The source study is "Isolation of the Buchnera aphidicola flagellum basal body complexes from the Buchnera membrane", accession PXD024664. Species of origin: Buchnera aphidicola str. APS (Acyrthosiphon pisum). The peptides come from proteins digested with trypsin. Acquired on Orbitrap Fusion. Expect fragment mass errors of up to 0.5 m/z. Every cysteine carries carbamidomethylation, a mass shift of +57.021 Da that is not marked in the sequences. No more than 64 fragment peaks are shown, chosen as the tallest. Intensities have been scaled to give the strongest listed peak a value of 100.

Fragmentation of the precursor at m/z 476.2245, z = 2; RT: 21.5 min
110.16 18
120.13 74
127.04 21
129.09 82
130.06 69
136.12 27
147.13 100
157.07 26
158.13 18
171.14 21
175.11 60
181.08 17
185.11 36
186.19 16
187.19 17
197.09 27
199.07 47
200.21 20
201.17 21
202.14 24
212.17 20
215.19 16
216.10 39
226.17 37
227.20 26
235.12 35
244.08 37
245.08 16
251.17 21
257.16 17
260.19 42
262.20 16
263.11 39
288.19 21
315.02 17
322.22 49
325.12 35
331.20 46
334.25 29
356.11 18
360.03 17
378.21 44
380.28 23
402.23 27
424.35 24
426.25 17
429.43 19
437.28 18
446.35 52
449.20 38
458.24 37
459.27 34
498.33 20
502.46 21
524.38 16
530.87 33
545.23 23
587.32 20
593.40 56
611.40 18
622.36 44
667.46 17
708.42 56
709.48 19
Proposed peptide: NEDFDAIK
ID confidence: 0.99
Other contenders: n/a
Formula: C41H62N10O16
Mass error: -0.1 ppm
Matched intensity: 30%
Bond coverage: 6 of 7
From protein: DNA-directed RNA polymerase subunit beta' (rpoC, P57145)
Measured neutral mass: 950.434 Da
Residues whose order the peaks leave open: N1-E2
Labelled peaks: 147.13 y1, 260.19 y2, 331.20 y3, 446.35 y4, 593.40 y5, 708.42 y6, 244.08 b2, 129.09 y1-H2O, 216.10 a2, 120.13 immonium F, 709.48 y6 M+1